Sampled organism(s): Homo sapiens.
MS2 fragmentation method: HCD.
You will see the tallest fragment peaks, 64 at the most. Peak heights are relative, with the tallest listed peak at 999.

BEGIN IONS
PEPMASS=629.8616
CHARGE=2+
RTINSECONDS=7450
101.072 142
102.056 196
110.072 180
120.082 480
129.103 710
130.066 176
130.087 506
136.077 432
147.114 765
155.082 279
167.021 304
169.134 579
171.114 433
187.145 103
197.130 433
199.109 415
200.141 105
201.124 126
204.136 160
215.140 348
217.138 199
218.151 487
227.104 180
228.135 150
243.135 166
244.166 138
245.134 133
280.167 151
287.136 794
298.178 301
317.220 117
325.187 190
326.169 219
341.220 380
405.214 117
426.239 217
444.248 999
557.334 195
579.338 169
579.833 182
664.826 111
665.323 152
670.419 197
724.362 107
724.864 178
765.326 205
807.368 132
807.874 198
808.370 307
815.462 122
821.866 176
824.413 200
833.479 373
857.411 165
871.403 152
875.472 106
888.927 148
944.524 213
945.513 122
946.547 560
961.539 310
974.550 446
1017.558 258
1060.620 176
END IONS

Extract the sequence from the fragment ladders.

Precursor (2+) at m/z 629.8616: neutral mass 1257.709 Da.

y ladder (C-terminus first), start = water + proton (19.018):
y1 147.114: +128.096 = K
y2 218.151: +71.037 = A
y4 444.248: +226.097 = a gap consistent with E + P
y5 557.334: +113.086 = L/I
y6 670.419: +113.085 = L/I
y7 833.479: +163.060 = Y
y8 961.539: +128.060 = Q
y9 1060.620: +99.081 = V
Subtract the last y ion from the whole peptide (MH+): 198.10 = a gap consistent with P + T

The b ladder begins at 1.007 (a proton) and is read from the N-terminus:
b2 199.109: +198.102 = a gap consistent with P + T
b3 298.178: +99.069 = V
b4 426.239: +128.061 = Q
b? 815.462: +389.223 = unidentified residues

What the steps support is <198.102>VQYLL<226.097>AK; they leave the rest open. Leu and Ile weigh the same, so both are written L.

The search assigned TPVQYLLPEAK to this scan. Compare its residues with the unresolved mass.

TP accounts for the 198.102 gap (calc. 198.100).
PE accounts for the 226.097 gap (calc. 226.095).
Whole peptide: calculated 1257.697 Da, measured 1257.709.

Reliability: almost certain, 99%
Peak assignments:
- 147.114: y1+
- 218.151: y2+
- 444.248: y4+
- 557.334: y5+
- 670.419: y6+
- 833.479: y7+
- 961.539: y8+
- 1060.620: y9+
- 579.338: y10++
- 199.109: b2+
- 298.178: b3+
- 426.239: b4+
- 815.462: b7+
- 129.103: y1-H2O+
- 130.087: y1-NH3+
- 200.141: y2-H2O+
- 201.124: y2-NH3+
- 944.524: y8-NH3+
- 280.167: b3-H2O+
- 171.114: a2+
- 325.187: internal PVQ
- 405.214: internal QYL
- 101.072: Q immonium
- 102.056: E immonium
- 136.077: Y immonium